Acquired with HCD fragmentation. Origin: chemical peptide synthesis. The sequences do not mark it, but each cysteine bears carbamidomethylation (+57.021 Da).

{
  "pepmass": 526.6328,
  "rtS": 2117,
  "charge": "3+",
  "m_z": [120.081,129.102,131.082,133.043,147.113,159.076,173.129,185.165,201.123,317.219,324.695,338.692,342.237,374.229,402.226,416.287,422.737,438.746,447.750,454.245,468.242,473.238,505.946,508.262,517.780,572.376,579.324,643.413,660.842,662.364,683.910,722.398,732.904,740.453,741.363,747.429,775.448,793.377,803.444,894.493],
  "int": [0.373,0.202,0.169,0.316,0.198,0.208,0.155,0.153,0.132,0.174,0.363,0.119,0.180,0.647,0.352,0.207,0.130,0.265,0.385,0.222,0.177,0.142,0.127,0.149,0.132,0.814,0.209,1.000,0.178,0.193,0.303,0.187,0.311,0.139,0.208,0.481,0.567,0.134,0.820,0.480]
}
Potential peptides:
- IGIHTGPVCAGVVGLK (99%)
Chemical formula: C70H120N20O19S
Explained peaks:
129.102 → y1-18
131.082 → internal TG-28
133.043 → C(cam) immonium
147.113 → y1
159.076 → internal TG
317.219 → y3
338.692 → b7^2+
402.226 → y8^2+
416.287 → y4
468.242 → b9^2+
572.376 → y6
579.324 → b6
643.413 → y7
732.904 → y15^2+
775.448 → b8
803.444 → y8